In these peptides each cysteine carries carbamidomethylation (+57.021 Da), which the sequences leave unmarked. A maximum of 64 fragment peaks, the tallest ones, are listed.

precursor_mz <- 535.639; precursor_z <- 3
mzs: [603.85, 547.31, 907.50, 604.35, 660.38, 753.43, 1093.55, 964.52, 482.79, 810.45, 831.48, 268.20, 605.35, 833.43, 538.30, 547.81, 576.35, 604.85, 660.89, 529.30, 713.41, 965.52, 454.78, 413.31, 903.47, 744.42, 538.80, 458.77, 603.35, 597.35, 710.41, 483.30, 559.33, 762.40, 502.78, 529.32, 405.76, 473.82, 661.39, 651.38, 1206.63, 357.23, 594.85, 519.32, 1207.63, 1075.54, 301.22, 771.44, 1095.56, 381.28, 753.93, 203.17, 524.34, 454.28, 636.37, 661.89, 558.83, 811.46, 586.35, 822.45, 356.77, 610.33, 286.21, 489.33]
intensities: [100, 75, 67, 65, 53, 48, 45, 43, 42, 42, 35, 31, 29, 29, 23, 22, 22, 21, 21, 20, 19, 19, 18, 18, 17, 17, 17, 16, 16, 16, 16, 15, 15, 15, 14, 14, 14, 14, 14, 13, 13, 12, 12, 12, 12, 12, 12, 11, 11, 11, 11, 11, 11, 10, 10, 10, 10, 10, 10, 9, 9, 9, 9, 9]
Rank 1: VSVLLEGPPHSGKTAL, 99%
PTMs: none
Calculated monoisotopic mass: 1603.8934 Da
Bonds covered: 11 of 15
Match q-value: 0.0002
Protein match: Vesicle-fusing ATPase (NSF, P46459)
Residues: 537-552
Taxon: Homo sapiens
Neutral mass: 1603.895 Da
Order not fixed by the main ion series: S2-V3, G12-T14, A15-L16
Peak identities:
| m/z | ion |
|---|---|
| 203.17 | y2 |
| 268.20 | b3-H2O |
| 286.21 | b3 |
| 357.23 | y7++ |
| 381.28 | b4-H2O |
| 405.76 | y8++ |
| 454.28 | y9++ |
| 473.82 | y14+++ or y10-H2O++ |
| 482.79 | y10++ |
| 489.33 | y5 |
| 547.31 | y11++ |
| 558.83 | b11++ |
| 576.35 | y6 |
| 603.85 | y12++ |
| 651.38 | b13++ or y13-H2O++ |
| 660.38 | y13++ |
| 713.41 | y7 |
| 753.43 | y15++ |
| 810.45 | y8 |
| 811.46 | y8 iso1 |
| 907.50 | y9 |
| 964.52 | y10 |
| 965.52 | y10 iso1 |
| 1075.54 | y11-H2O |
| 1093.55 | y11 |
| 1206.63 | y12 |
| 1207.63 | y12 iso1 |

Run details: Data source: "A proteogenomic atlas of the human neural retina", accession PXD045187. The material is from Homo sapiens. Conditions of this sample: material: neural retina; clinical group: healthy (no visual impairment). Digestion protease: chymotrypsin. Analysis was carried out on timsTOF Pro 2. Fragment masses are of low resolution, good to about 0.5 m/z.